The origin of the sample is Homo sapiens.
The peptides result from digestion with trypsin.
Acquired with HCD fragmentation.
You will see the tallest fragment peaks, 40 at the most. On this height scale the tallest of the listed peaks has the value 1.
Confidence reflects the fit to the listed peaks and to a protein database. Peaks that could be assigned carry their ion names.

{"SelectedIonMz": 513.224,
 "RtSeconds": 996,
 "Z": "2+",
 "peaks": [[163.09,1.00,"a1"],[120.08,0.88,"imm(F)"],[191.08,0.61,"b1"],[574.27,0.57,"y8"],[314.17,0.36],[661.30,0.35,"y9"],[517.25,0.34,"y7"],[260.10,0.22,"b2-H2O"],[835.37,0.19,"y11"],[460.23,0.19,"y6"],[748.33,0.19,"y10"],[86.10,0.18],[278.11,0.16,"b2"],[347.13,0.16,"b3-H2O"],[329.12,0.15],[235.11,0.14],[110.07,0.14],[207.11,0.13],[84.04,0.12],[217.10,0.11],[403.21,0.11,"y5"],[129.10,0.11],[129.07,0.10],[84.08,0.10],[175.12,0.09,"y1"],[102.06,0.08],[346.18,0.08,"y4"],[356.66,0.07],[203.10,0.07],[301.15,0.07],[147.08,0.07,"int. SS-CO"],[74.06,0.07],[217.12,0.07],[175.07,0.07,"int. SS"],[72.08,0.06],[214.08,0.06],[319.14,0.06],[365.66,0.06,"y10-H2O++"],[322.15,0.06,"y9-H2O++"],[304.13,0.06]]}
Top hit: (+43.01)-FSSSGGGGGGGR, firm
Monoisotopic mass: 1024.4322 Da | Explained intensity: 70% | Organism: Homo sapiens